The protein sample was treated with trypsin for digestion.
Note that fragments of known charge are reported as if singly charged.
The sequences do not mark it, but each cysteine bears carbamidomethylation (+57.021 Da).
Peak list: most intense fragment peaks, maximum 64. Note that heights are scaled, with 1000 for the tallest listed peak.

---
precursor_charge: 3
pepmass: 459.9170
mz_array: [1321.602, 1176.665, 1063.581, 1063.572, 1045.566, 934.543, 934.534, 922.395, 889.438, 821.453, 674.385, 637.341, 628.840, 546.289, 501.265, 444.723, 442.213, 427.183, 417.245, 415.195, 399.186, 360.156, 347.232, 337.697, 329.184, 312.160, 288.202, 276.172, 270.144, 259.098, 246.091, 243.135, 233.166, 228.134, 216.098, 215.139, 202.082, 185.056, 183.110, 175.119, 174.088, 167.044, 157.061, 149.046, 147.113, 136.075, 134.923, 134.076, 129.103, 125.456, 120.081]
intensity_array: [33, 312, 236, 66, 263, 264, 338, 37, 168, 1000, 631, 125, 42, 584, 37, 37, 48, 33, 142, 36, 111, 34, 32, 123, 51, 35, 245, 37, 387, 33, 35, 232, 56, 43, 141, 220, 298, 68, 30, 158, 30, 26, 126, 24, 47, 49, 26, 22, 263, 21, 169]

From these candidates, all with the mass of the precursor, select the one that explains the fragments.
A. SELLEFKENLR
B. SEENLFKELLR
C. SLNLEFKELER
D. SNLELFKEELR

D, i.e. SNLELFKEELR. Totals of matched b and y ions: 2 for A, 2 for B, 7 for C and 11 for D.

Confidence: 0.99
Fragment assignments: 821.453 = y(6); 674.385 = y(5); 546.289 = y(4); 934.534 = y(7); 1176.665 = y(9); 202.082 = b(2); 1045.566 = y(8)-H2O; 288.202 = y(2); 1063.581 = y(8); 243.135 = internal-LE; 215.139 = internal-LE-CO; 120.081 = imm(F); 175.119 = y(1); 417.245 = y(3); 637.341 = y(10)-NH3²⁺; 337.697 = y(5)²⁺; 185.056 = b(2)-NH3; 329.184 = y(5)-NH3²⁺; 228.134 = internal-NL; 276.172 = internal-FK; 427.183 = b(4)-NH3; 174.088 = a(2)